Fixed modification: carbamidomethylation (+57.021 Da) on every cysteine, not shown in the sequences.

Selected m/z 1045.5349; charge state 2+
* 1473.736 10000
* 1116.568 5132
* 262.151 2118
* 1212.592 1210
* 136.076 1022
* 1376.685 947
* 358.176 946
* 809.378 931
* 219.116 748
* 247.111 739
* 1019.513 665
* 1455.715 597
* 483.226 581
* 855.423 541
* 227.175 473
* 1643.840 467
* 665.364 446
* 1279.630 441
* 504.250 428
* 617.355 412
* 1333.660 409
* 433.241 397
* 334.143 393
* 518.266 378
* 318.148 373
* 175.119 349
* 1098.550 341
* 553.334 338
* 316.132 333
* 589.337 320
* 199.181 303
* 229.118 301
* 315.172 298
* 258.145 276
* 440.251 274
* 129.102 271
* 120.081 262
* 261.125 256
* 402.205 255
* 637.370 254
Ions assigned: 175.12 [y1]; 262.15 [y2]; 809.38 [y7]; 1019.51 [y9]; 1116.57 [y10]; 1279.63 [y11]; 1376.69 [y12]; 1473.74 [y13]; 1643.84 [y15]; 247.11 [b2]; 334.14 [b3]; 504.25 [b5]; 1098.55 [y10-H2O]; 1455.72 [y13-H2O]; 316.13 [b3-H2O]; 440.25 [b5-CH4SO]; 553.33 [b6-CH4SO]; 219.12 [a2]; 258.15 [internal SLG]; 261.13 [internal PY]; 358.18 [internal PPY]; 665.36 [internal PPYPPL]; 136.08 [Y immonium]
Peptide candidates:
- M[Oxidation]VSLGLPPYPPLPATYDSR - very high
Mods: oxidation on M1; Chemical formula: C96H148N22O28S; Monoisotopic mass: 2089.0554 Da; Explained intensity: 80%; Backbone bonds with an ion: 12 of 18; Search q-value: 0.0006; Observed mass: 2089.055 Da

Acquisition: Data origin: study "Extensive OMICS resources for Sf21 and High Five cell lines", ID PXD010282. The study covers Spodoptera frugiperda and Trichoplusia ni. The sample: strain: Sf21; material: cells; extract: tryptic peptides, high pH reversed-phase prefractionated; method: MaxQuant Andromeda peak list, HCD FTMS. Enzymatic digestion was performed using trypsin. Fragment peaks have been charge-reduced to 1+ wherever their charge could be determined.